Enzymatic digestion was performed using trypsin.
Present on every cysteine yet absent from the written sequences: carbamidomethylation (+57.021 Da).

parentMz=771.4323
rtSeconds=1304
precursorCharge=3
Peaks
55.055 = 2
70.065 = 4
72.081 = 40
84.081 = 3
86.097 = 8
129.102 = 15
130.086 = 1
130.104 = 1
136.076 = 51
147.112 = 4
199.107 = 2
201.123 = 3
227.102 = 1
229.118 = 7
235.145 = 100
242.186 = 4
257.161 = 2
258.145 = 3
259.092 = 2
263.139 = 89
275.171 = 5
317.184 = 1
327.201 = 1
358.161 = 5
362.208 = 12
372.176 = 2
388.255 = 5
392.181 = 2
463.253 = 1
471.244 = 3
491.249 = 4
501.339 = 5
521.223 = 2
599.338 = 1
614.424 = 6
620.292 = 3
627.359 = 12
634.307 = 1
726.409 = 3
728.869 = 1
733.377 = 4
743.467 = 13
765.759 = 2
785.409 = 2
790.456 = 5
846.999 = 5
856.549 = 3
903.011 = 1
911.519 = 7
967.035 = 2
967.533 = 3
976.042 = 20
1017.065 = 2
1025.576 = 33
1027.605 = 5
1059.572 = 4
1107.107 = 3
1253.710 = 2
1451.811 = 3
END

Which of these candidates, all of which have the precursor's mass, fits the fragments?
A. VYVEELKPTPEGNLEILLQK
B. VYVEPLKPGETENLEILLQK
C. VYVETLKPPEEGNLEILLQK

Candidate A. Series b and y, matched ions: 26 for A, 16 for B and 17 for C.

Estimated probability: 0.99
Peak identities:
235.145	a2
263.139	b2
136.076	imm. Y
72.081	imm. V
1025.576	y18++
976.042	y17++
129.102	y1-H2O
743.467	y6
362.208	b3
627.359	y11++
86.097	imm. L/I
229.118	int. VE
911.519	y16++
614.424	y5
790.456	y14++
358.161	int. VEE
846.999	y15++
388.255	y3
501.339	y4
275.171	y2
1027.605	y9
733.377	b6
147.112	y1
70.065	imm. P
242.186	int. LK
491.249	b4
1059.572	b9
1451.811	y13
471.244	int. VEEL
726.409	y13++
967.533	y17-NH3++
201.123	int. VE-CO
84.081	imm. K-NH3
620.292	b5
1107.107	y19++
258.145	y2-NH3
856.549	y7
1017.065	y18-NH3++
521.223	int. YVEE
785.409	b14++
372.176	int. EEL
259.092	int. EE
967.035	y17-H2O++
257.161	y2-H2O
1253.710	y11
392.181	int. YVE
765.759	prec-NH3+++
199.107	int. PT
130.086	y1-NH3
728.869	b13++
227.102	int. PE
903.011	y16-NH3++
327.201	int. KPT
463.253	a4
130.104	y1-H2O M+1